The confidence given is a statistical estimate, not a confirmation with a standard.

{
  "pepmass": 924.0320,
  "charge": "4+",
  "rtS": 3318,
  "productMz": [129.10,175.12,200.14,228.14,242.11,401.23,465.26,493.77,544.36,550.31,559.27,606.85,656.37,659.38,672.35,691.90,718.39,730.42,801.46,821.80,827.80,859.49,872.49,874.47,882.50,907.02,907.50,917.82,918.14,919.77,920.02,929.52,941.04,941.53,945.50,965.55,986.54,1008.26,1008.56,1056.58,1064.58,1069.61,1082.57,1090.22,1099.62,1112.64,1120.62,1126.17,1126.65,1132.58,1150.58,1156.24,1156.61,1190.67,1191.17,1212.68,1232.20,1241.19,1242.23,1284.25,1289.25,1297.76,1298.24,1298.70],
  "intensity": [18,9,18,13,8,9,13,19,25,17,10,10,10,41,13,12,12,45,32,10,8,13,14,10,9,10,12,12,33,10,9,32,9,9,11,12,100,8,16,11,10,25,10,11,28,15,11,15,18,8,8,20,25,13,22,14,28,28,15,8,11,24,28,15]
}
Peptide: ASTVAEIKPTTLVAAQSLVKELETLIGGAAAN(+0.98)GAIKR (98%)
Mods: deamidation on N32; Mass error: +7.2 ppm; Share of listed intensity explained: 67%; Bond coverage: 21 of 36; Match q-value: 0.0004
Peak assignments: 175.12 (y1); 200.14 (y3-NH3++); 228.14 (int. IGG); 242.11 (b3-H2O); 401.23 (y8++); 465.26 (y10++); 493.77 (y11++); 544.36 (y5); 550.31 (b11++); 559.27 (b6); 606.85 (b12++); 656.37 (b13++); 659.38 (y6); 672.35 (b7); 691.90 (b14++); 730.42 (y7); 801.46 (y8); 827.80 (b24+++); 872.49 (y9); 882.50 (b18-H2O++); 907.02 (y18++); 919.77 (parent-NH3++++); 920.02 (parent-NH3++++ 13C); 929.52 (y10); 941.04 (b19++); 986.54 (y11); 1069.61 (b21++); 1082.57 (b11-NH3); 1099.62 (b11); 1120.62 (y22++); 1126.17 (b22++); 1190.67 (b23++); 1191.17 (b23++ 13C); 1212.68 (b12); 1232.20 (b24-H2O++); 1241.19 (b24++); 1289.25 (b25-NH3++); 1297.76 (b25++)

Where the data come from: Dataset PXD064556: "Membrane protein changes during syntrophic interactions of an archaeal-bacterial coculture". Organisms in this study: Nitratidesulfovibrio vulgaris str. Hildenborough and Methanococcus maripaludis S2. Conditions of this sample: treatment: monoculture; material: whole cells; medium: CCMA medium, anaerobic, 37 °C; time: stationary phase. Digestion enzyme: trypsin. The fragmentation method was HCD, and the measurements were made on Orbitrap Exploris 480.